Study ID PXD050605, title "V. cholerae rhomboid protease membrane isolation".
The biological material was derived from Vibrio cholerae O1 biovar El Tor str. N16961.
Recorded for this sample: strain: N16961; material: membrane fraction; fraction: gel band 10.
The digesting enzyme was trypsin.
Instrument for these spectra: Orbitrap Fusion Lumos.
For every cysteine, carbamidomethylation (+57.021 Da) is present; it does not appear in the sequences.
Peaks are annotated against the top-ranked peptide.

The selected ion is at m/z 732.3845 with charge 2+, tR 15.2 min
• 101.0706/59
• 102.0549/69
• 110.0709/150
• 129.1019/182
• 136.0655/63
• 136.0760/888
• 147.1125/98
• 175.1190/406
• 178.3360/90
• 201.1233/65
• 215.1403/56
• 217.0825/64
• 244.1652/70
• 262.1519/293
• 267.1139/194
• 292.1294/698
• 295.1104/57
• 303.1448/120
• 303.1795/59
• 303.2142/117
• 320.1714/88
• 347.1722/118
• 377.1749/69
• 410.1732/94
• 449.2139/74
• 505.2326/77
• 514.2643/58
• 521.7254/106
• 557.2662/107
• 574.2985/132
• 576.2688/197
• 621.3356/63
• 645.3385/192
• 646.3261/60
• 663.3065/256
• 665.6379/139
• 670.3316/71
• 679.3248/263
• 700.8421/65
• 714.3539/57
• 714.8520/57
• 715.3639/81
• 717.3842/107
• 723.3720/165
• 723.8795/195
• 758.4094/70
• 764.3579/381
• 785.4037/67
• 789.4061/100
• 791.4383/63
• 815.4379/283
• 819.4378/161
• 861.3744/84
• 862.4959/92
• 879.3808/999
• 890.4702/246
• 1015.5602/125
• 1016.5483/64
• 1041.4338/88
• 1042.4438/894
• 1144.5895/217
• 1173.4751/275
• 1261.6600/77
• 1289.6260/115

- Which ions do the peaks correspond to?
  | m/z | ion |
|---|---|
| 136.0760 | imm Y |
| 175.1190 | y1 |
| 815.4379 | y8 |
| 890.4702 | b8 |
| 1144.5895 | y11 |
| 723.8795 | parent-NH3++ |
| 645.3385 | y6 |
| 723.3720 | parent-H2O++ |
| 819.4378 | b7 |
| 574.2985 | y5 |
| 1015.5602 | y10 |
| 303.1448 | b2-NH3 |
| 1289.6260 | b12 |
| 557.2662 | y5-NH3 |
| 320.1714 | b2 |
| 1261.6600 | a12 |
| 449.2139 | b3 |
| 758.4094 | y7 |
| 102.0549 | imm E |
| 791.4383 | a7 |
| 303.1795 | y2 |
| 101.0706 | imm Q |

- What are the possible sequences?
  YRESLGIAPSSQR [high]
Looks chimeric with: AGYMYDTSAQDSR (2+, m/z 732.81): y2 262.1519, b3 292.1294, y3 377.1749, y6 663.3065, y7 764.3579, y8 879.3808, y9 1042.4438